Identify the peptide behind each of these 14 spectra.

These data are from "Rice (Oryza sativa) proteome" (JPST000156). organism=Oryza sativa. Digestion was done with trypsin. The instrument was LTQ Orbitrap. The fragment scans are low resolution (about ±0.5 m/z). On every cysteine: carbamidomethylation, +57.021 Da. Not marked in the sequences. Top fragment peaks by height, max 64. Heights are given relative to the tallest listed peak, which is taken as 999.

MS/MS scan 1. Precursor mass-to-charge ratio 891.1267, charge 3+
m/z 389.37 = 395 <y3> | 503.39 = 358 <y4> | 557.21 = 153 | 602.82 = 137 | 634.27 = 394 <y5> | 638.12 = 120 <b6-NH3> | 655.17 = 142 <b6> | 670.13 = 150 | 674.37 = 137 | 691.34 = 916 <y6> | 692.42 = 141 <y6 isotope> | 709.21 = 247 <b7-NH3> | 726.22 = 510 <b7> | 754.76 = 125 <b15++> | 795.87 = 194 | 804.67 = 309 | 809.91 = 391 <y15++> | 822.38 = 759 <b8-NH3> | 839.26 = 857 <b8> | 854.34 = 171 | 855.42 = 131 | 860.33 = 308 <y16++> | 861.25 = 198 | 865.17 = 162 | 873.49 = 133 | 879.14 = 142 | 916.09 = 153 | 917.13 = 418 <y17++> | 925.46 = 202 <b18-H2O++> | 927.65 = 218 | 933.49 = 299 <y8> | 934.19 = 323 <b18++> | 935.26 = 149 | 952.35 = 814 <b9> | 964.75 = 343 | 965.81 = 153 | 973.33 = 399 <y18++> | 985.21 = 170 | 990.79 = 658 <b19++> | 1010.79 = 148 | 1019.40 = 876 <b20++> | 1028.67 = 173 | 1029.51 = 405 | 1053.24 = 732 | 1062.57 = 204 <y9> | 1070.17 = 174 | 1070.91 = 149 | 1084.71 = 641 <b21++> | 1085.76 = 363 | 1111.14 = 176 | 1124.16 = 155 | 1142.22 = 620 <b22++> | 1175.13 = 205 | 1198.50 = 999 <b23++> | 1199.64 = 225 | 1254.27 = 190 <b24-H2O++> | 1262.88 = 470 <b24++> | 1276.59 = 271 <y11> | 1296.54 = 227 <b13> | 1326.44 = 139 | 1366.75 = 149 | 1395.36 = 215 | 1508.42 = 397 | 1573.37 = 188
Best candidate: ANLQDLAILTGGEVITEELGMNLEK
Confidence: confident
Other possibilities: n/a
PTMs: none | Cleavages seen: 17 of 24 | Observed mass: 2670.358 Da

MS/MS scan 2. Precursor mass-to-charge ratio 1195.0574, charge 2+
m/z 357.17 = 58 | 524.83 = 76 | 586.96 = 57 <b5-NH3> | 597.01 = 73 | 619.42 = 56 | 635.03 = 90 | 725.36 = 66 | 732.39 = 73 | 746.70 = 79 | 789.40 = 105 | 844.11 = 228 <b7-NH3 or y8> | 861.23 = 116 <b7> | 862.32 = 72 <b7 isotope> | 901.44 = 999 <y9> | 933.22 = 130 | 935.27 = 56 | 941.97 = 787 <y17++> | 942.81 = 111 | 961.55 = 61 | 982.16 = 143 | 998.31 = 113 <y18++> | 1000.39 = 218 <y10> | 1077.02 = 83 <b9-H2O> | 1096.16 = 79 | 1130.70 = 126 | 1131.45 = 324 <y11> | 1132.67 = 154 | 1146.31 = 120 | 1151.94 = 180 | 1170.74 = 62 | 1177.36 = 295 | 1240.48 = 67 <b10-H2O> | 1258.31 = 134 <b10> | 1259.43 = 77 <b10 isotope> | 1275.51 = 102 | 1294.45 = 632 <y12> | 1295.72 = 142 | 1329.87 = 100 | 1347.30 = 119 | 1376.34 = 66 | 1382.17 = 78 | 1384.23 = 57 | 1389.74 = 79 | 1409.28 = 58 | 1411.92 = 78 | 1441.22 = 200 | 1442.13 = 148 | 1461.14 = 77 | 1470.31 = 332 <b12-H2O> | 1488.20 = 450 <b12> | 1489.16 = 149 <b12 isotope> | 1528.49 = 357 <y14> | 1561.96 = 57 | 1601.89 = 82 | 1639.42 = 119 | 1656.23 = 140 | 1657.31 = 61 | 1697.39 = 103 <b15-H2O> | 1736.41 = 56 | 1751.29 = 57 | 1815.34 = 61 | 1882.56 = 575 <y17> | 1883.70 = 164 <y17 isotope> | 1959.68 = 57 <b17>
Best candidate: YDDLPEQSFYMVGGIDEVIAK
Confidence: confident
Other possibilities: n/a
PTMs: none | Cleavages seen: 8 of 20 | Observed mass: 2388.100 Da

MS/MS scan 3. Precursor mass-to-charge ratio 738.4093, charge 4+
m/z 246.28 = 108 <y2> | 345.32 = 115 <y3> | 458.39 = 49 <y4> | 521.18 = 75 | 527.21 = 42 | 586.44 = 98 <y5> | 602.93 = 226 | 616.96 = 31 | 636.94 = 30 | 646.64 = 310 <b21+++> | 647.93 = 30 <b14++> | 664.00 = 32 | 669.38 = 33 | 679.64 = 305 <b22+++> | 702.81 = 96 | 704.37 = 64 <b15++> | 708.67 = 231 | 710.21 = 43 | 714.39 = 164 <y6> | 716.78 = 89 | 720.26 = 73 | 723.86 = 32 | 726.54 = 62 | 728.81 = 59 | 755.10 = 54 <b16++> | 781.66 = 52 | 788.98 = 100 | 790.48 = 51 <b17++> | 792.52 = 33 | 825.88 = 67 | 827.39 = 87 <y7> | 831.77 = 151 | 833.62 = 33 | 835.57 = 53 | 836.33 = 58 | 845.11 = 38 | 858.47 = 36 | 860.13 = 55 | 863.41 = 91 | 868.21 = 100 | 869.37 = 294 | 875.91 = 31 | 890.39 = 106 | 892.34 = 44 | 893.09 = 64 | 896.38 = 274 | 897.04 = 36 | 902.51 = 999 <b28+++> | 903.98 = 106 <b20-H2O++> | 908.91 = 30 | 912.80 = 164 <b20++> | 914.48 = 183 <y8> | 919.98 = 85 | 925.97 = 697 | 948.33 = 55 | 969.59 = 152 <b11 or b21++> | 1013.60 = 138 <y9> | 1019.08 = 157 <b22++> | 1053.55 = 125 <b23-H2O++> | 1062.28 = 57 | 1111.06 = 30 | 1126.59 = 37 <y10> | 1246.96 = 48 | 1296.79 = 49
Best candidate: GGHAAGPHNAVDPILTASSAIVSLQQIVAR
Confidence: confident
Other possibilities: n/a
PTMs: none | Cleavages seen: 13 of 29 | Observed mass: 2949.608 Da

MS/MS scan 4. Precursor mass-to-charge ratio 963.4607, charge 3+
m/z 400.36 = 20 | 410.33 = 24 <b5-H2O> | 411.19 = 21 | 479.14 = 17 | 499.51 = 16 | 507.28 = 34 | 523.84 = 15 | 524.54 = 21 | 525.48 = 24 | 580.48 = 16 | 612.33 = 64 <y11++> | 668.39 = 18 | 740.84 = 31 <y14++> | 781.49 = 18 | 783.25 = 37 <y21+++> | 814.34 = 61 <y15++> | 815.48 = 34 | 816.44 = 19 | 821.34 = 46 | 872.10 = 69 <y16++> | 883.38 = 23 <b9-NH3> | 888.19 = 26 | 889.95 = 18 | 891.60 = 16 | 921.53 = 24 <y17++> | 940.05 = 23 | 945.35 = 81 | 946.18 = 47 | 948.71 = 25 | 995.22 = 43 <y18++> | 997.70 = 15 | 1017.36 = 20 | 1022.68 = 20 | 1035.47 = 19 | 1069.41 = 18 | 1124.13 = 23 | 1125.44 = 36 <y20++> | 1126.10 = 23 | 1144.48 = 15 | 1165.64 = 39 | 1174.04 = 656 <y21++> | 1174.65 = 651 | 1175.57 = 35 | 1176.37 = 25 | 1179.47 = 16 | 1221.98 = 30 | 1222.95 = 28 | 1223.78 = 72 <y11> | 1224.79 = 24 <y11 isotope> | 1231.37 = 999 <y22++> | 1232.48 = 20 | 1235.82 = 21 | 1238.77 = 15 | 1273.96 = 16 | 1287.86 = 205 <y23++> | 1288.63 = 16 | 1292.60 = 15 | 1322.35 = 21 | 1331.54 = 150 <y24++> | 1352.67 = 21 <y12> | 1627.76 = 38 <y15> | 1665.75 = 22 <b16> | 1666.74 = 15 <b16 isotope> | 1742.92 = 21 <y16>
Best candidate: GGLSINPNFFVDFGAEPEGPSLAHEMR
Confidence: confident
Other possibilities: n/a
PTMs: none | Cleavages seen: 12 of 26 | Protein match: Os01g0916400 protein (Os01g0916400, A0A8J8Y8E3) | Observed mass: 2887.360 Da

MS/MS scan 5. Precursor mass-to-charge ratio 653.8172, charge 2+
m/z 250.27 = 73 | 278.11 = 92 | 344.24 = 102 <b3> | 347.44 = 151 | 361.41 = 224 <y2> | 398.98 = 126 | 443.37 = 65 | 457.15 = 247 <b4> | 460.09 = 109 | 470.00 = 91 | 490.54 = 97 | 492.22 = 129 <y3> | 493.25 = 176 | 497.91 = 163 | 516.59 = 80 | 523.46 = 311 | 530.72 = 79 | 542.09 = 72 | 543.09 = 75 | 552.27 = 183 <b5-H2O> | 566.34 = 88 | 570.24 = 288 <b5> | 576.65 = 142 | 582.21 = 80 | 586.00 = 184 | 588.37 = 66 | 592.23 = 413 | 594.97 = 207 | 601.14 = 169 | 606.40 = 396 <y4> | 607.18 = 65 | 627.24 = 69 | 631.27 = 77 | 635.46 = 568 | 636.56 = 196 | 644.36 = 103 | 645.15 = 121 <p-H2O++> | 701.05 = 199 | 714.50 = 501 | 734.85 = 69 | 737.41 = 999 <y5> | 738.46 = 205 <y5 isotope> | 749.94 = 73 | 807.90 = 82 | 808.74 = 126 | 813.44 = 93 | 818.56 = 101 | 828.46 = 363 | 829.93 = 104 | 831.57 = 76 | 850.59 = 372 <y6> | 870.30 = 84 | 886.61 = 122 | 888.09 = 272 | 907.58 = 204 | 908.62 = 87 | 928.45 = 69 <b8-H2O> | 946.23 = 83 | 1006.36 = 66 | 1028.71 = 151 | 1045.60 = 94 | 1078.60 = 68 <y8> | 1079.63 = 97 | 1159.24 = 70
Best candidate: IDDLLMNMWR
Confidence: confident
Other possibilities: n/a
PTMs: none | Cleavages seen: 7 of 9 | Protein match: Os07g0681500 protein (Os07g0681500, Q0D3K5) | Observed mass: 1305.620 Da

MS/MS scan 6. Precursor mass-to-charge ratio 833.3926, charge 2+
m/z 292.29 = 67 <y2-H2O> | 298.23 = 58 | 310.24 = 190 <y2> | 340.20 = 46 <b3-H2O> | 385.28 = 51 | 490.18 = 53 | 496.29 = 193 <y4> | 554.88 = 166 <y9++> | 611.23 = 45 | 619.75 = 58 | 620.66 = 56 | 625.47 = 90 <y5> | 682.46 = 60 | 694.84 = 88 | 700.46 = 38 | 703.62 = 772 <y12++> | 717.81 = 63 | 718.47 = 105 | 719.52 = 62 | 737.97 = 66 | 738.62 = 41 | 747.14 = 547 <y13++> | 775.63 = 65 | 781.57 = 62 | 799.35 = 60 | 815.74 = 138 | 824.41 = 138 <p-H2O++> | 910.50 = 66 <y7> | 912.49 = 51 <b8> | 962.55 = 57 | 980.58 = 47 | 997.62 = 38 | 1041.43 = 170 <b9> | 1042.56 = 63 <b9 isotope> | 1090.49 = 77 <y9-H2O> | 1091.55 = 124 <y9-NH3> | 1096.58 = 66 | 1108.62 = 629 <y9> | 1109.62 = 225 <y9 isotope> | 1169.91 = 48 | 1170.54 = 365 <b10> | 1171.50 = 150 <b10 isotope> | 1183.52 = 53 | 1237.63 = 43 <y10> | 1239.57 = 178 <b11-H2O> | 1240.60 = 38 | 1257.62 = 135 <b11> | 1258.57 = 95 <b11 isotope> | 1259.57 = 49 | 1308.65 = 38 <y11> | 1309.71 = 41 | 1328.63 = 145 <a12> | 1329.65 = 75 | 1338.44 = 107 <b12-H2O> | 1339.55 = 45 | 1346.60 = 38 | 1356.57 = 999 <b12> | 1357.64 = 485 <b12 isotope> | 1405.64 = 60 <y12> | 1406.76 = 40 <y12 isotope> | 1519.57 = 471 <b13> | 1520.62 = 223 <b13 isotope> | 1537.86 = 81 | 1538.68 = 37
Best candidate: [Acetyl]-MSPAEPTREESVYK
Confidence: confident
Other possibilities: n/a
PTMs: acetylation on the N-terminus | Cleavages seen: 12 of 13 | Protein match: 14-3-3-like protein GF14-D (GF14D, Q2R2W2) | Observed mass: 1664.771 Da

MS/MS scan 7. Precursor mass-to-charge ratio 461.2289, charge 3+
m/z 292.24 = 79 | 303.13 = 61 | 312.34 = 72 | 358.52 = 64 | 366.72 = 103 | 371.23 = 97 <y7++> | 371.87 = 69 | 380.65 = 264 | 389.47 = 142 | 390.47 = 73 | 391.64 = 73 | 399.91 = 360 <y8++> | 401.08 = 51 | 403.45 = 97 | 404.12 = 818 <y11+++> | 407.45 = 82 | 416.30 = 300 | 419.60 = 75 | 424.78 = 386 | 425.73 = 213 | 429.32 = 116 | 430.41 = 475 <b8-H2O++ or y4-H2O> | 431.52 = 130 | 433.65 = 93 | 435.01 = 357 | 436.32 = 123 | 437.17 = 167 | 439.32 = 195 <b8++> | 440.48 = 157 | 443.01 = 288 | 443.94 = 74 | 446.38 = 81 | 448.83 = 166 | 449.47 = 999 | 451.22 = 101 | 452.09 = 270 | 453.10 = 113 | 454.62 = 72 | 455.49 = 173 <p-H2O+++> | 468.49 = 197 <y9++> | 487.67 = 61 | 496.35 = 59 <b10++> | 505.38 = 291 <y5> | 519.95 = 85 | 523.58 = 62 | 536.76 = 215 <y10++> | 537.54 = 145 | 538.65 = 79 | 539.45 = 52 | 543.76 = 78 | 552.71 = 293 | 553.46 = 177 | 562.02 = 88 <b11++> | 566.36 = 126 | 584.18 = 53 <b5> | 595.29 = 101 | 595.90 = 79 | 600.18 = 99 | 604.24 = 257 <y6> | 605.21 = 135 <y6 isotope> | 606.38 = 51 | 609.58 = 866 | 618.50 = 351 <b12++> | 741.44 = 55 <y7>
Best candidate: GDHHHGHVGGMLK
Confidence: confident
Other possibilities: n/a
PTMs: none | Cleavages seen: 10 of 12 | Protein match: HAP3 subunit of HAP complex (OsHAP3E, Q6ZFM9) | Observed mass: 1380.665 Da

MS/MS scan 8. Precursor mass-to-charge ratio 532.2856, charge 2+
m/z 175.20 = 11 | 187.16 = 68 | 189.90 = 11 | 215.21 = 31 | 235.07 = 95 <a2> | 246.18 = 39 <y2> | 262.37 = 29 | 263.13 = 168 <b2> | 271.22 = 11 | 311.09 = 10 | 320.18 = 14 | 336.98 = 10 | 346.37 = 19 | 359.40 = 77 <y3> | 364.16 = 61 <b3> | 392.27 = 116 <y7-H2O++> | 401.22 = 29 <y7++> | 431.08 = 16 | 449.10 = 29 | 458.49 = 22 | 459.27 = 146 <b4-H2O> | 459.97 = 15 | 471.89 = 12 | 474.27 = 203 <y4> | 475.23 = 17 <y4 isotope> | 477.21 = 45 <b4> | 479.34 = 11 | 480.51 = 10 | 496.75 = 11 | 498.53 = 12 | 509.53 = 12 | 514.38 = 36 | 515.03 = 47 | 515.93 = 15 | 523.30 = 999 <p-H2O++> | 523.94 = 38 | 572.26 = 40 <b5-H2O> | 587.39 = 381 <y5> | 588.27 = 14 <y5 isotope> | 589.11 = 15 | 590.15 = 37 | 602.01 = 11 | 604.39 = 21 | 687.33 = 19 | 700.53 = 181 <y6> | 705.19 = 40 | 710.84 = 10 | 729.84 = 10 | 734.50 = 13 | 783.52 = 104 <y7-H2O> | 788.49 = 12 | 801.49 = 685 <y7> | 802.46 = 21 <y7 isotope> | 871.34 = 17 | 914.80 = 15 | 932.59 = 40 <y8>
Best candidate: MMTIIDLAR
Confidence: confident
Other possibilities: n/a
PTMs: none | Cleavages seen: 7 of 8 | Observed mass: 1062.557 Da

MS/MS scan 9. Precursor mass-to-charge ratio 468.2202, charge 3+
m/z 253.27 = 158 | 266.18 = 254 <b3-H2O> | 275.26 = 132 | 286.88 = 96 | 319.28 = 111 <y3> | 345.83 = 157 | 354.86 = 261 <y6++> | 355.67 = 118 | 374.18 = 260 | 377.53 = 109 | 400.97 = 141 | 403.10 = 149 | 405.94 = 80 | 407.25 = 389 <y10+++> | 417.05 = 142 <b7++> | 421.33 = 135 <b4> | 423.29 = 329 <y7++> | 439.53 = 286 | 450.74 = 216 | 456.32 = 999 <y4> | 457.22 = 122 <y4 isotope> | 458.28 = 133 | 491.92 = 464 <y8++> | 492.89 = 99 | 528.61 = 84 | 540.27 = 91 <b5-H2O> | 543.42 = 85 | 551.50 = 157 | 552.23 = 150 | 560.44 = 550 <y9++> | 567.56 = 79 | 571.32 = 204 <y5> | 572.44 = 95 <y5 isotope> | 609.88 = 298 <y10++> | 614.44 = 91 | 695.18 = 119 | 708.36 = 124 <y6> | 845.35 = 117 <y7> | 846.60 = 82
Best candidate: SPVHHHHDHGSR
Confidence: confident
Other possibilities: n/a
PTMs: none | Cleavages seen: 8 of 11 | Protein match: Kinesin-like protein KIN-14L (KIN14L, B9FS74) | Observed mass: 1401.639 Da

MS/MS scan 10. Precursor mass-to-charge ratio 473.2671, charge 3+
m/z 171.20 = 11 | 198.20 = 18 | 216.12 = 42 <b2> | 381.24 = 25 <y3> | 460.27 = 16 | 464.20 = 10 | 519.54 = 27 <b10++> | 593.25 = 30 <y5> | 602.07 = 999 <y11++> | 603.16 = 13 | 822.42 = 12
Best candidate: SKPGEVVKPDSFK
Confidence: probable
Other possibilities: n/a
PTMs: none | Cleavages seen: 3 of 12 | Protein match: DnaJ like protein (Os03g0787300, A3ANE8) | Observed mass: 1416.779 Da

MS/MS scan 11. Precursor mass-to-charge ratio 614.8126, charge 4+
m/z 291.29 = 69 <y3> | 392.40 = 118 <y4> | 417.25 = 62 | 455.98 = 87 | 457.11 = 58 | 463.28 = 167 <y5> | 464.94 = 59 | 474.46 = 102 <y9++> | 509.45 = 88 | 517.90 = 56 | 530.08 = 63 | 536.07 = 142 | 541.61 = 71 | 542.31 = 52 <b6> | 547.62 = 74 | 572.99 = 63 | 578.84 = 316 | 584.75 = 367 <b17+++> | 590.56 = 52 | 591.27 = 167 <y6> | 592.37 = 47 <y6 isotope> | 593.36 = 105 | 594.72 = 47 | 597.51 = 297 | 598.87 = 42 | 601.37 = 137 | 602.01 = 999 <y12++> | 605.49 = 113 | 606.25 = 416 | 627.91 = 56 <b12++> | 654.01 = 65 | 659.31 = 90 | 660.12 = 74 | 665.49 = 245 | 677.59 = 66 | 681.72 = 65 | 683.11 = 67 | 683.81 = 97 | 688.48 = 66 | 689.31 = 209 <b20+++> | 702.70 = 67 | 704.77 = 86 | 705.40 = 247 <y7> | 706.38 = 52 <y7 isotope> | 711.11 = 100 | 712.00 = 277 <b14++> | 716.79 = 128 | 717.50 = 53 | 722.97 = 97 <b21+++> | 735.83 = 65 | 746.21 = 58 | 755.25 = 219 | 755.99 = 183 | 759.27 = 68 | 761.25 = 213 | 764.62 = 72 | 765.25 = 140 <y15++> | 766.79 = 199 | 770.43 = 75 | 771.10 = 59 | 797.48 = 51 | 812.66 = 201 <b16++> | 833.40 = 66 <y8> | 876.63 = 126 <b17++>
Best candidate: SATKPGQEEPKTPASNQNQATGSK
Confidence: confident
Other possibilities: n/a
PTMs: none | Cleavages seen: 11 of 23 | Observed mass: 2455.221 Da

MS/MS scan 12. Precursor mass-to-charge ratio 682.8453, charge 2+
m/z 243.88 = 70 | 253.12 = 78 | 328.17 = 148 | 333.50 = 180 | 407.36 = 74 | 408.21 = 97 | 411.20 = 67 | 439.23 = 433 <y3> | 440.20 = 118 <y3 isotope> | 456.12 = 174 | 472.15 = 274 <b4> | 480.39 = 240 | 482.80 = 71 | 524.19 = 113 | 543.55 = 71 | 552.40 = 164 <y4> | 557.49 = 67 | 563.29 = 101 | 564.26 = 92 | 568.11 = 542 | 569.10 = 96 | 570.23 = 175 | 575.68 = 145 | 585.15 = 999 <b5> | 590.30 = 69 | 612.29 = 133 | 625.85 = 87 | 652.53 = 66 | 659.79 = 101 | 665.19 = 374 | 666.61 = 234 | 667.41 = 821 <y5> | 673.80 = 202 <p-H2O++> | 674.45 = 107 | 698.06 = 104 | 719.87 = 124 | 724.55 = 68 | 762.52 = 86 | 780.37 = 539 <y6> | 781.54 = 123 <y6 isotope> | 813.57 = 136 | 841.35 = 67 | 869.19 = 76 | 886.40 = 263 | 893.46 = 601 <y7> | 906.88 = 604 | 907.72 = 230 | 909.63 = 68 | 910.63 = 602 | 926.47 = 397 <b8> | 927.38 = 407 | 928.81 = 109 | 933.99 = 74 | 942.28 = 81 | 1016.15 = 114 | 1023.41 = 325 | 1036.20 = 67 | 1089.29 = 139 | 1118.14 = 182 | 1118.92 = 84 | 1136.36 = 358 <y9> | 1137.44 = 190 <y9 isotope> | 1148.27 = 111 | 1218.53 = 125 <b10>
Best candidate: DLNEILDLYEK
Confidence: confident
Other possibilities: n/a
PTMs: none | Cleavages seen: 7 of 10 | Observed mass: 1363.676 Da

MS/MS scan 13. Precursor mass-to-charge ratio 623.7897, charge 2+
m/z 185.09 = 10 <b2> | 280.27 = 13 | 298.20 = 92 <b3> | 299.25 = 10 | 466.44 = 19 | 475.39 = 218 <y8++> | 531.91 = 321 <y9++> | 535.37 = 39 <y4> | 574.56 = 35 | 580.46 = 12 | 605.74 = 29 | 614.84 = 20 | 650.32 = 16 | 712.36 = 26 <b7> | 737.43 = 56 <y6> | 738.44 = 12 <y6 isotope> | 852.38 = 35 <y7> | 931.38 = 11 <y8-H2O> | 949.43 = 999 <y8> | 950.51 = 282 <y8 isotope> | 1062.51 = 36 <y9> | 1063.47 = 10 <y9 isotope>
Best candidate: SPIPDSDTQMR
Confidence: confident
Other possibilities: n/a
PTMs: none | Cleavages seen: 5 of 10 | Observed mass: 1245.565 Da

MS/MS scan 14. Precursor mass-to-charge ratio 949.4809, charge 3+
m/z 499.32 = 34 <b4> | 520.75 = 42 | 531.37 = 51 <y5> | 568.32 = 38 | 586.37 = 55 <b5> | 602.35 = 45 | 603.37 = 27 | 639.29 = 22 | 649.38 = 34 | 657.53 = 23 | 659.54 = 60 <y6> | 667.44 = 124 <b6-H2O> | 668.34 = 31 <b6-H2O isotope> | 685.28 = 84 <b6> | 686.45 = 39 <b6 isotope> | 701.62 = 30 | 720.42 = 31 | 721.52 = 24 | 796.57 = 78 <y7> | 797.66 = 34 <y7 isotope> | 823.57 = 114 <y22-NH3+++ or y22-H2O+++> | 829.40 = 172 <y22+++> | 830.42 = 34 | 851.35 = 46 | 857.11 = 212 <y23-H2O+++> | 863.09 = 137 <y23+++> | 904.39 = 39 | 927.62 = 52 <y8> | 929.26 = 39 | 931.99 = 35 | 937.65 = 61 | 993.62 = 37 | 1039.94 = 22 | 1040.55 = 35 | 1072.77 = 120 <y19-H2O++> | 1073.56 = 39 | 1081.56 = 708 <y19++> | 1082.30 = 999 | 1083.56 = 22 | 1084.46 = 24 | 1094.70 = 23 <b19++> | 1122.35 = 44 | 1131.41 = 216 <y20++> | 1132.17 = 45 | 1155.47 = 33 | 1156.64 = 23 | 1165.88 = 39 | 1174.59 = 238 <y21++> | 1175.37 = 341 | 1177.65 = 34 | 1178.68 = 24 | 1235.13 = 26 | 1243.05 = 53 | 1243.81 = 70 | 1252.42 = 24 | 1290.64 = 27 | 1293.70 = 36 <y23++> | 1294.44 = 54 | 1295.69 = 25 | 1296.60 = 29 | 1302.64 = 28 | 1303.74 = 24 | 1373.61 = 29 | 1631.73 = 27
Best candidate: FITHSVPFSEINTAFDLMHKGEGIR
Confidence: confident
Other possibilities: n/a
PTMs: none | Cleavages seen: 9 of 24 | Observed mass: 2845.421 Da